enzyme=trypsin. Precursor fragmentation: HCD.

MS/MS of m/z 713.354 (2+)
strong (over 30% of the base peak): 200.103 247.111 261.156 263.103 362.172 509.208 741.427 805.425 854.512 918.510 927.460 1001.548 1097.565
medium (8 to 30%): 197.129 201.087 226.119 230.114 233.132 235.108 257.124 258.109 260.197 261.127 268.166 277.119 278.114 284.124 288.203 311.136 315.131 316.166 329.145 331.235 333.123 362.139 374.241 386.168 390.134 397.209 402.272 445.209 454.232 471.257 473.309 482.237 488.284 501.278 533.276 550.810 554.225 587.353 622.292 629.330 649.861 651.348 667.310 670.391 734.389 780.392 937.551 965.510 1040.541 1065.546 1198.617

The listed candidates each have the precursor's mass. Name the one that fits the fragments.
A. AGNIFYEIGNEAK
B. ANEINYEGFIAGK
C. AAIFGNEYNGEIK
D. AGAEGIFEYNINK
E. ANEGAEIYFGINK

D fits best. b and y ions that find a matching peak: 0 for A, 1 for B, 1 for C, 11 for D and 3 for E.

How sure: 0.99
Peak assignments: {"y_7": 927.460, "y_2": 261.156, "y_9": 1097.565, "b_3": 200.103, "int GAE": 258.109, "y_4": 488.284, "y_5": 651.348, "y_4-NH3": 471.257, "y_6": 780.392, "b_5": 386.168, "y_3": 374.241, "int FEYN": 554.225, "y_8": 1040.541, "int GAEG": 315.131, "b_4-H2O": 311.136, "b_4": 329.145}
Probable second peptide in the scan: FDVM[+15.9949]IAM[+15.9949]NAAALK [z=2] - y_2 260.197, b_2 263.103, y_3 331.235, b_3 362.172, y_4 402.272, y_5 473.309, b_4 509.208, y_6 587.353, b_5 622.292, y_7 734.389, y_8 805.425, y_9 918.510, y_10 1065.546